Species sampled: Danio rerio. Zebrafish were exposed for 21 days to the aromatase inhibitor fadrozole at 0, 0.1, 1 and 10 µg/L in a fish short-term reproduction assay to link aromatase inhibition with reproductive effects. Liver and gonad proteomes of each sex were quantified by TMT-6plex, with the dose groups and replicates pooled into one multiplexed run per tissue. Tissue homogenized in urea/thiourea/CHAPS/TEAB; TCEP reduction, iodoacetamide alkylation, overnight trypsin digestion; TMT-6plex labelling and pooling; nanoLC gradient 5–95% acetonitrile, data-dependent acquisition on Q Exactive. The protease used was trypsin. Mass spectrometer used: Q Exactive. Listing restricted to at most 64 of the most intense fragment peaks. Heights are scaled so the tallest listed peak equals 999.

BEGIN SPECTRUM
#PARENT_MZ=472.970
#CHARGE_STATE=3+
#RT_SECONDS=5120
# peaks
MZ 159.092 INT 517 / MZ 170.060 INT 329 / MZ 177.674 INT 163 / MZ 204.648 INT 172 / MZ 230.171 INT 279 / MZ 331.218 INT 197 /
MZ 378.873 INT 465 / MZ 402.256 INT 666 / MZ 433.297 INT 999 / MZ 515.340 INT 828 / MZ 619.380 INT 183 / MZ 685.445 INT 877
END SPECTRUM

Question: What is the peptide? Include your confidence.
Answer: [TMT6plex]-TAILGLWGK[TMT6plex] 99%

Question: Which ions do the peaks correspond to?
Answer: 159.092 immonium W, 230.171 whole tag, 331.218 b1, 402.256 b2, 433.297 y2, 515.340 b3, 619.380 y3, 685.445 b5

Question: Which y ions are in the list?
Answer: y2 and y3.

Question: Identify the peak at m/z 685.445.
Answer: Peak at m/z 685.445, assigned b5: the first 5 residues (TAILG), charge 1+.

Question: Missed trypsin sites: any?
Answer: It has none.